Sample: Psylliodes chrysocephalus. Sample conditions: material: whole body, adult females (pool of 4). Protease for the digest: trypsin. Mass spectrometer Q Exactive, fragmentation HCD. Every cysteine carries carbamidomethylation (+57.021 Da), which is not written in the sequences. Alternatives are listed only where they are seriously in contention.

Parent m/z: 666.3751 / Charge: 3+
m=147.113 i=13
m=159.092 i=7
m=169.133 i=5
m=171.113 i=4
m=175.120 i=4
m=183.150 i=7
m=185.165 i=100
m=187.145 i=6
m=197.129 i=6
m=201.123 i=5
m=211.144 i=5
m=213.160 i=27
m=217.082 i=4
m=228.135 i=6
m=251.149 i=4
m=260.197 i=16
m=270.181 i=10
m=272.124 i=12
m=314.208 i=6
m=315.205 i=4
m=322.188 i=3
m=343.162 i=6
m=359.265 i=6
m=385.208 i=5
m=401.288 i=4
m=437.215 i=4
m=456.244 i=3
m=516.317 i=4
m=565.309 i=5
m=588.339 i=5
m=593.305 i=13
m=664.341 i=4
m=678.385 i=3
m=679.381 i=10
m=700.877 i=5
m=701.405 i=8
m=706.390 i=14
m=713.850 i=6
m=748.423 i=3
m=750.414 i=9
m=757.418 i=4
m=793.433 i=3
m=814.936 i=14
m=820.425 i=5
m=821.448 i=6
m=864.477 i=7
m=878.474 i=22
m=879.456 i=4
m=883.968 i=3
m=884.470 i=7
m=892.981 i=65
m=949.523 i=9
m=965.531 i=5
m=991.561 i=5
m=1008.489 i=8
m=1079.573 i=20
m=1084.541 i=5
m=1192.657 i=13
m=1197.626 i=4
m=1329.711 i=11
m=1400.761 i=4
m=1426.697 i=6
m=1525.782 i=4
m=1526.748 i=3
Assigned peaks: 147.113 = y1, 260.197 = y2, 359.265 = y3, 588.339 = y5, 864.477 = y7, 965.531 = y8, 1079.573 = y9, 1192.657 = y10, 1329.711 = y11, 1400.761 = y12, 700.877 = y12^2+, 757.418 = y13^2+, 814.936 = y14^2+, 892.981 = y16^2+, 949.523 = y17^2+, 213.160 = b2, 270.181 = b3, 748.423 = y13-H2O^2+, 883.968 = y16-H2O^2+, 884.470 = y16-NH3^2+, 185.165 = a2, 171.113 = int IG, 228.135 = int IN, 251.149 = int HI, 272.124 = int GVD, 322.188 = int LAH, 343.162 = int LND, 385.208 = int IGVD, 437.215 = int DLAH
Candidates:
#1 VIGVDLAHINTYLNDVLK | 99%
Modified residues: none | Monoisotopic mass: 1996.0993 Da | Bond coverage: 15 of 17 | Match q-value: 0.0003 | Organism: Psylliodes chrysocephalus | Measured neutral mass: 1996.103 Da